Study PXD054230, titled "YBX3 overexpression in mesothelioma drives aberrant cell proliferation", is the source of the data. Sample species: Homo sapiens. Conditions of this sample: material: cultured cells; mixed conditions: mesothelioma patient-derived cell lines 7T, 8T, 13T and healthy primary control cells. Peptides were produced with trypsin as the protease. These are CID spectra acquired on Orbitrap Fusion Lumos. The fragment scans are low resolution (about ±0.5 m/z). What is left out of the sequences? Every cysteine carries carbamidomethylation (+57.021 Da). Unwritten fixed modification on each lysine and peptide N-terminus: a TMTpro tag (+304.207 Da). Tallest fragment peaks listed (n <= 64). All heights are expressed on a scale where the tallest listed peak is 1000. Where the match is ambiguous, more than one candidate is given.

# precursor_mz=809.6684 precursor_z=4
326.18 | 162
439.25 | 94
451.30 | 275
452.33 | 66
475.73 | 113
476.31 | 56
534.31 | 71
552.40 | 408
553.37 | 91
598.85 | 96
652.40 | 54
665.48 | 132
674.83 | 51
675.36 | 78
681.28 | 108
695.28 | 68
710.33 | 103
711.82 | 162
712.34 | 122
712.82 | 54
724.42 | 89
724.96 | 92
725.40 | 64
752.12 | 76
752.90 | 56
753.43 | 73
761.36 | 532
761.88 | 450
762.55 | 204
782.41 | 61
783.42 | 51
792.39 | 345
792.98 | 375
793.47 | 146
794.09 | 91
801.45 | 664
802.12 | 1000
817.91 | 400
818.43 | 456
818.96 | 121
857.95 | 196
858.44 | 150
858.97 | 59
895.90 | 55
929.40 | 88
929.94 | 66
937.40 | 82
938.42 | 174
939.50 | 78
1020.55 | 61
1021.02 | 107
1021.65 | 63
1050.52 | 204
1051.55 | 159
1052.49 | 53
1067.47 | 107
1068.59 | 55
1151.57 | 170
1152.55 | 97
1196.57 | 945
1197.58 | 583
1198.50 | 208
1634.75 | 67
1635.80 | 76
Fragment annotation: b_7 at 1196.57 | y_13 2+ at 801.45 | b_7 isotope at 1197.58 | b_10 2+ at 761.36 | y_2 at 552.40 | b_11 2+ at 817.91 | y_13-H2O 2+ or b_4-NH3 at 792.39 | y_1 at 451.30 | b_6-NH3 at 1050.52 | b_5 at 938.42 | b_9 2+ at 711.82 | b_6-NH3 isotope at 1051.55 | y_14 2+ at 858.44 | y_3 at 665.48 | y_6 2+ at 475.73 | y_17 2+ at 1021.02 | b_6 at 1067.47 | b_3 at 710.33 | b_7 2+ at 598.85 | y_11 2+ at 724.42 | b_5 isotope at 939.50 | b_11 isotope at 1635.80 | b_11 at 1634.75 | b_1 at 452.33 | b_6 isotope at 1068.59
Candidate: FEEVEEEPEVIPGPPSESPGMLTK
Estimated confidence: 99%
Mods: only the fixed ones
Elemental formula: C132[13C]14H229N27[15N]4O48S
Calculated monoisotopic mass: 3234.6503 Da
Mass error: -1.8 ppm
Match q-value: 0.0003
Source protein: U4/U6 small nuclear ribonucleoprotein Prp3 (PRPF3, O43395)
Neutral mass: 3234.644 Da
Stretches of unproven order: V4-E5, P8-E9, P12-G13, P14-S18, P19-M21